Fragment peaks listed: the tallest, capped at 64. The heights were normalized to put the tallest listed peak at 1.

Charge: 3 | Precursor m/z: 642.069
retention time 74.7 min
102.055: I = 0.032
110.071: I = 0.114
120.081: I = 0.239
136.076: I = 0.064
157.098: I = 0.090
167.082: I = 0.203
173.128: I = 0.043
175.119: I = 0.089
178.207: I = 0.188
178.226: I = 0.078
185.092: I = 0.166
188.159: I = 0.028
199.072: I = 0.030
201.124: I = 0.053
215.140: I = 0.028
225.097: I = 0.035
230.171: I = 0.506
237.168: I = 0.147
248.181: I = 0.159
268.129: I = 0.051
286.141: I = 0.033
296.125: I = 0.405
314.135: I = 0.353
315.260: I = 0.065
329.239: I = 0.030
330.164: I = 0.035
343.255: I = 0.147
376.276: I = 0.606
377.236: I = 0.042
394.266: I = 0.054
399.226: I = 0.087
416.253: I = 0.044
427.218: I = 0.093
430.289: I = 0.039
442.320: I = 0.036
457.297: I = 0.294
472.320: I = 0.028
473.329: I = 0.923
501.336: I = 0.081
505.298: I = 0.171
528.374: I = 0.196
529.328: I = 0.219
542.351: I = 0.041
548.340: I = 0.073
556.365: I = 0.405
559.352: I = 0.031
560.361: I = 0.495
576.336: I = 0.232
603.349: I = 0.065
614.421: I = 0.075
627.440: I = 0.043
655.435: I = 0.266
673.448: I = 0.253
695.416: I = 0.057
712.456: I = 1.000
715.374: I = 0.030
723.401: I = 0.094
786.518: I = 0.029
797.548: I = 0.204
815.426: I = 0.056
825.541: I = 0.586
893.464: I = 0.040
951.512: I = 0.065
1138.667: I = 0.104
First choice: [TMT6plex]-LNVVGIPSEIISPK[TMT6plex]
Certainty: almost certain, 99%
Theoretical neutral mass: 1923.1810 Da
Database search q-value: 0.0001
Neutral mass: 1923.185 Da
Fragment ions: 102.055 -> E immonium, 157.098 -> VG internal, 167.082 -> PS-H2O internal, 173.128 -> IS-CO internal, 185.092 -> PS internal, 201.124 -> IS internal, 230.171 -> intact tag, 237.168 -> y2++, 296.125 -> PSE-H2O internal, 314.135 -> PSE internal, 315.260 -> a1, 330.164 -> SEI internal, 343.255 -> b1, 376.276 -> y1, 427.218 -> IPSE internal, 457.297 -> b2, 473.329 -> y2, 528.374 -> a3, 542.351 -> y3-H2O, 556.365 -> b3, 560.361 -> y3, 627.440 -> a4, 655.435 -> b4, 673.448 -> y4, 712.456 -> b5, 797.548 -> a6, 825.541 -> b6, 1138.667 -> b9

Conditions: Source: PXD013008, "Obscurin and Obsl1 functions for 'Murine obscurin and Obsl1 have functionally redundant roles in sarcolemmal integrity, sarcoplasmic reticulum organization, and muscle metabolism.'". The sample originates from Mus musculus. Sample conditions: run type: fraction series; material: soleus muscle. Proteins were digested with trypsin. The spectra come from LTQ Orbitrap Elite, and fragmentation was by HCD.